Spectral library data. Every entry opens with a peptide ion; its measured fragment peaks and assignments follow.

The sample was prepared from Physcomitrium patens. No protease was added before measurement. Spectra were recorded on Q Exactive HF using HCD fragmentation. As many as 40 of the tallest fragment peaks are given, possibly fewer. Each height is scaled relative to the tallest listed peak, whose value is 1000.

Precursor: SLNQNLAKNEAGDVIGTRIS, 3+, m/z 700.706
173.128=278 [a(2)]; 178.199=150; 201.123=157 [b(2)]; 216.123=106; 243.109=90 [int(NQ)];
244.093=91 [int(NE)]; 443.226=75 [b(4)]; 470.238=72 [int(LNQN)]; 476.284=90 [y(4)]; 533.305=952 [y(5)];
540.244=65 [b(5)-NH3]; 554.988=83; 556.789=141 [b(10)^2]; 587.339=77; 592.309=69 [b(11)^2];
605.568=71; 615.275=77; 619.689=126; 646.390=1000 [y(6)]; 653.330=93 [b(6)-NH3];
669.823=79 [b(13)-NH3^2]; 670.353=80 [b(6)]; 678.332=316 [b(13)^2]; 686.312=72; 715.883=104 [y(14)^2];
745.458=248 [y(7)]; 829.453=103 [y(16)^2]; 831.978=99; 856.442=94; 860.484=122 [y(8)];
865.444=86; 884.967=69 [y(17)-NH3^2]; 917.506=428 [y(9)]; 941.494=121 [b(18)^2]; 950.500=165 [y(18)^2];
955.522=78; 988.543=183 [y(10)]; 1012.518=70; 1231.628=82 [y(12)]; 1355.657=122 [b(13)]
Certainty: 0.99

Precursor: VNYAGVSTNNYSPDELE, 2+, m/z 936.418
178.202=121; 201.087=107; 213.087=201 [int(PD)]; 214.119=265 [b(2)]; 254.114=148;
261.145=380 [y(2)]; 272.125=123; 278.114=76 [int(NY)]; 342.130=663 [int(PDE)]; 377.182=218 [b(3)];
406.173=107 [int(NYAG)]; 427.219=81; 429.162=260 [int(SPDE)]; 455.214=346 [int(PDEL)]; 460.219=123;
488.215=210 [b(5)-NH3]; 505.241=239 [b(5)]; 542.247=216; 559.287=144; 576.314=118 [a(6)];
580.236=164; 584.257=153 [y(5)-H2O]; 587.284=227 [b(6)-NH3]; 602.267=1000 [y(5)]; 604.310=274 [b(6)];
667.269=107; 689.299=505 [y(6)]; 1008.388=110; 1020.473=76 [b(10)]; 1080.033=98;
1123.546=86; 1166.515=115 [b(11)-NH3]; 1167.553=114; 1183.535=204 [b(11)]; 1235.527=116;
1252.556=113 [b(12)-H2O]; 1253.551=156 [b(12)-NH3]; 1268.099=81; 1268.578=106; 1270.571=132 [b(12)]
Certainty: 0.98

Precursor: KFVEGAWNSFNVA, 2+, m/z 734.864
126.055=141; 129.102=589; 136.076=163; 138.055=142; 159.092=225 [imm(W)];
162.076=125; 178.195=446; 178.205=769; 186.124=373 [int(NV-CO)]; 189.123=406 [y(2)];
202.082=111 [int(NS)]; 207.113=115; 214.119=343 [int(NV)]; 262.119=245 [int(FN)]; 349.151=197 [int(NSF)];
375.240=219 [b(3)]; 448.220=124 [int(SFNV)]; 463.200=177; 501.246=284 [b(9)-H2O^2]; 504.283=165 [b(4)];
510.253=198 [b(9)^2]; 535.221=163; 562.264=110; 632.342=382 [b(6)]; 632.797=116;
640.810=123 [b(11)^2]; 690.344=184 [b(12)^2]; 690.843=434; 702.732=153; 770.653=136;
818.421=459 [b(7)]; 932.464=386 [b(8)]; 1001.487=243 [b(9)-H2O]; 1002.486=307; 1019.496=702 [b(9)];
1148.551=116 [b(10)-H2O]; 1149.553=178; 1166.562=436 [b(10)]; 1263.584=233 [b(11)-NH3]; 1280.606=1000 [b(11)]
Certainty: 0.99